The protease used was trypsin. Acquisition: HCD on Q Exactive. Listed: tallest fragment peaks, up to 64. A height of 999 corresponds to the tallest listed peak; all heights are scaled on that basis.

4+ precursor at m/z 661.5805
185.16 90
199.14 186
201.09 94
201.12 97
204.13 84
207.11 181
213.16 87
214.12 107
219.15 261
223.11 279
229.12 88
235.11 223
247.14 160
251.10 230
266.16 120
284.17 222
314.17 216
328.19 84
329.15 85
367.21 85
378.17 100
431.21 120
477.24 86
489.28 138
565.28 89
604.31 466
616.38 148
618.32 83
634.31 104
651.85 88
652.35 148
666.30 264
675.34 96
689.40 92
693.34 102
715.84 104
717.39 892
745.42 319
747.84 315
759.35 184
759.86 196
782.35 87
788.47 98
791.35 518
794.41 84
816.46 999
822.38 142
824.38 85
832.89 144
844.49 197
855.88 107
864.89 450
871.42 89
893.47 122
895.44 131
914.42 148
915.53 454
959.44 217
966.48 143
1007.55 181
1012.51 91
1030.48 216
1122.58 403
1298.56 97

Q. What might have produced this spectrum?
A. KFNVDLVVFSYSDVAHEYVM(ox)HK
Confidence in the match: 0.99

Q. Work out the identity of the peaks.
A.
185.16: internal-LV-CO
199.14: internal-VV
201.12: internal-DL-CO
207.11: internal-FS-CO
213.16: internal-LV
214.12: internal-NV
219.15: internal-VF-CO
223.11: internal-SY-CO
229.12: internal-DL
235.11: internal-FS
247.14: internal-VF
251.10: internal-SY
266.16: y2-H2O
284.17: y2
328.19: internal-VDL
329.15: internal-NVD
367.21: y3-CH4SO
431.21: y3
489.28: b4
565.28: y9 2+
604.31: b5
634.31: y11-CH4SO 2+
666.30: y11 2+
689.40: a6
693.34: y5
715.84: y12-CH4SO 2+
717.39: b6
747.84: y12 2+
759.35: y13-CH4SO 2+
759.86: y13-CH4SO 2+ isotope
782.35: y13-H2O 2+
788.47: a7
791.35: y13 2+
816.46: b7
822.38: y6
832.89: y14-CH4SO 2+
855.88: y14-H2O 2+
864.89: y14 2+
895.44: y7-CH4SO
914.42: y15 2+
915.53: b8
959.44: y7
966.48: y8-CH4SO
1030.48: y8

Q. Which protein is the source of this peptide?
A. CobW/HypB/UreG nucleotide-binding domain-containing protein (COPRO5265_1089, B5Y9F3, Coprothermobacter proteolyticus), residues 73 to 94.

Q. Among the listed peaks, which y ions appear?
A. y2, y3, y5, y6, y7, y8, y9, y11, y12, y13, y14 and y15.